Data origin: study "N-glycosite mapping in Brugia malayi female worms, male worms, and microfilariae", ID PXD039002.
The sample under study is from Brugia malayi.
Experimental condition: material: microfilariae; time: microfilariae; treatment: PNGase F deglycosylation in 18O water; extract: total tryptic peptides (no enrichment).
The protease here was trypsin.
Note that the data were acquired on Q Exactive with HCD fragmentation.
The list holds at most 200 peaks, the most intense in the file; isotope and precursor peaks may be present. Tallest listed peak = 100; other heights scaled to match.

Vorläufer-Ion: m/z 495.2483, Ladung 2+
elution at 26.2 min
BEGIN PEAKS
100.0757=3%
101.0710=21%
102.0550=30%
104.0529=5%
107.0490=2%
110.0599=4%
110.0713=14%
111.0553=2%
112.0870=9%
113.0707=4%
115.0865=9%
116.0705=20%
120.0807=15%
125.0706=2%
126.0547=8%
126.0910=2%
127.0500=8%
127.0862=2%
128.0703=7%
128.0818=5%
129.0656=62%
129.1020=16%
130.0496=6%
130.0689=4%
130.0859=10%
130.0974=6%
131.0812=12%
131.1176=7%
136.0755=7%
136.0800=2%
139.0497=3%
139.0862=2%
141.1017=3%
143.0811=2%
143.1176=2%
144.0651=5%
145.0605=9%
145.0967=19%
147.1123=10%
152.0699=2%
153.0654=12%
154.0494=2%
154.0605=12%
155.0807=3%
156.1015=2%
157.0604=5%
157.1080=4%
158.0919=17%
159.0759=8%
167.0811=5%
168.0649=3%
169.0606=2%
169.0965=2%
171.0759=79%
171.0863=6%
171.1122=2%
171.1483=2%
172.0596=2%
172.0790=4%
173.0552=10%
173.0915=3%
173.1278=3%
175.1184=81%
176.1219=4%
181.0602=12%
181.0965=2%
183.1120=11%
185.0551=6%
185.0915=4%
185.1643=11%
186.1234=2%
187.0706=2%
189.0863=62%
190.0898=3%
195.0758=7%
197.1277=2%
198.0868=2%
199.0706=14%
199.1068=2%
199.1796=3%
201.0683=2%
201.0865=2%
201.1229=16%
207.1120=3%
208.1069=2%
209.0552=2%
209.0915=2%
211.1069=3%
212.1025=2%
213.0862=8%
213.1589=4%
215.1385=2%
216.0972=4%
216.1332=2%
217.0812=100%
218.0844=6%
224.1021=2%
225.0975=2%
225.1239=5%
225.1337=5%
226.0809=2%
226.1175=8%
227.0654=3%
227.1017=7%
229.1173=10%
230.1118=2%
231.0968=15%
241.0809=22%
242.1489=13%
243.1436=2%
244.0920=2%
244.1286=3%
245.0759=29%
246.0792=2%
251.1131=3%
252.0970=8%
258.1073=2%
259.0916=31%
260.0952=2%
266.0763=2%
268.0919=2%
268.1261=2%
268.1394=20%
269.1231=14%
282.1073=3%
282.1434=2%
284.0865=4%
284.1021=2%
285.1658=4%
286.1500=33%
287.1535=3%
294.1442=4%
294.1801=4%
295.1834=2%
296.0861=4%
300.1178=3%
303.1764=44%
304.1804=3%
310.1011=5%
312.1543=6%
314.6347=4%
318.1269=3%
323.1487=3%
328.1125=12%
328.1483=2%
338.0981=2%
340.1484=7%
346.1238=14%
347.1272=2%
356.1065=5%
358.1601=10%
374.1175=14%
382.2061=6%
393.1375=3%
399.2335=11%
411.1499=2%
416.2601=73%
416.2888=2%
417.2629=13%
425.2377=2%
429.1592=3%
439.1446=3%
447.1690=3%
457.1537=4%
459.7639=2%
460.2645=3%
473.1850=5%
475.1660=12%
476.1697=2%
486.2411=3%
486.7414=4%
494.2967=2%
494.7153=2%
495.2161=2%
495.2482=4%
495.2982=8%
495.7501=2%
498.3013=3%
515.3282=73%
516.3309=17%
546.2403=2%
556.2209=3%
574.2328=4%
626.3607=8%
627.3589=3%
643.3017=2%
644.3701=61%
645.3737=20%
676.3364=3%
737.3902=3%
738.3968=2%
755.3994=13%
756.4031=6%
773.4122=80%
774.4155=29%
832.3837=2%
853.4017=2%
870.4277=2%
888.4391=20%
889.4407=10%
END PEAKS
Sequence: TDEEVIQR [very high]
Modified residues: none; Formula: C40H68N12O17; Theoretical neutral mass: 988.4825 Da; Explained intensity: 61%; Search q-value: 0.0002; From protein: BMA-ENPL-1, isoform b (bma-enpl-1, A0A1P6C609); Organism: Brugia malayi; Measured neutral mass: 988.482 Da; Order not shown by the fragments: none
What each peak is: 101.0710 imm(Q), 102.0550 imm(E), 112.0870 imm(R-NH3), 157.1080 y1-H2O, 158.0919 y1-NH3, 175.1184 y1, 176.1219 y1 isotope, 185.1643 internal-VI-CO, 189.0863 a2, 190.0898 a2 isotope, 199.0706 b2-H2O, 201.1229 internal-EV-CO, 211.1069 internal-EV-H2O, 213.1589 internal-VI, 217.0812 b2, 218.0844 b2 isotope, 227.0654 internal-DE-H2O, 229.1173 internal-EV, 231.0968 internal-EE-CO, 241.0809 internal-EE-H2O, 242.1489 internal-IQ, 245.0759 internal-DE, 246.0792 internal-DE isotope, 259.0916 internal-EE, 260.0952 internal-EE isotope, 285.1658 y2-H2O, 286.1500 y2-NH3, 287.1535 y2-NH3 isotope, 303.1764 y2, 304.1804 y2 isotope, 318.1269 a3, 328.1125 b3-H2O, 340.1484 internal-EEV-H2O, 346.1238 b3, 347.1272 b3 isotope, 356.1065 internal-DEE-H2O, 358.1601 internal-EEV, 374.1175 internal-DEE, 399.2335 y3-NH3, 416.2601 y3, 417.2629 y3 isotope, 447.1690 a4, 457.1537 b4-H2O, 473.1850 internal-DEEV, 475.1660 b4, 476.1697 b4 isotope, 486.2411 precursor-H2O^2+, 495.2482 precursor^2+, 495.7501 precursor^2+ isotope, 498.3013 y4-NH3, 515.3282 y4, 516.3309 y4 isotope, 546.2403 a5, 556.2209 b5-H2O, 574.2328 b5, 626.3607 y5-H2O, 627.3589 y5-H2O isotope, 644.3701 y5, 645.3737 y5 isotope, 755.3994 y6-H2O, 756.4031 y6-H2O isotope, 773.4122 y6, 774.4155 y6 isotope, 870.4277 y7-H2O, 888.4391 y7, 889.4407 y7 isotope